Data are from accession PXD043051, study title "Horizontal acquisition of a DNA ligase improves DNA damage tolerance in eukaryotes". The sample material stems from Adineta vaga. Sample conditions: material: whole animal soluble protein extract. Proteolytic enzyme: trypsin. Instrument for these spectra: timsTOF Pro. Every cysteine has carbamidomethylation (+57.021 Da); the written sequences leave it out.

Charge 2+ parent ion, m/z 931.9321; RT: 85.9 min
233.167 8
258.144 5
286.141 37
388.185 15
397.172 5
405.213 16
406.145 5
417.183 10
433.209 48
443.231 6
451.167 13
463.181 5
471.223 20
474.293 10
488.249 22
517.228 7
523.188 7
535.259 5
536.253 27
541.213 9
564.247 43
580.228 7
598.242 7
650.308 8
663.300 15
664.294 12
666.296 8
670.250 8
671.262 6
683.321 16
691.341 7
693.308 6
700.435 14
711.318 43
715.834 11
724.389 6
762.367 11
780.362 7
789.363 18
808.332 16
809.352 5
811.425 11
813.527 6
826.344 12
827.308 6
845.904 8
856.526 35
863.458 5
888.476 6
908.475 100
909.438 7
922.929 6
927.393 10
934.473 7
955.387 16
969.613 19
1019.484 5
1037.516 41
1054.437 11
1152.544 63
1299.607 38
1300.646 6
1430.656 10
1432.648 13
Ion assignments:
- y4, 474.29
- y6 +SY, 724.39
- y7 +S, 811.43
- y8 +P, 908.48
- y9 +E, 1037.52
- y10 +D, 1152.54
- y11 +F, 1299.61
- y11^2, 650.31
- y12 +M, 1430.66
- y12^2, 715.83
- y13^2 +F, 789.36
- y14^2 +I, 845.90
- b3 +GDI, 286.14
- b4 +F, 433.21
- b5 +M, 564.25
- b6 +F, 711.32
- b7 +D, 826.34
- b8 +E, 955.39
- y13-H2O^2, 780.36
- b6-H2O, 693.31
- b7-H2O, 808.33
- a3, 258.14
- a4, 405.21
- a5, 536.25
- a6, 683.32
- a8, 927.39
- p-H2O^2, 922.93
- int. MFDE, 523.19
- int. FMFD, 541.21
- int. PSSYLD, 663.30
Candidate: GDIFMFDEPSSYLDVK
ID confidence: very strong, 99%
Mods: none
Precursor error: +2.8 ppm
Matched intensity: 66%
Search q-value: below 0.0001
Measured neutral mass: 1861.850 Da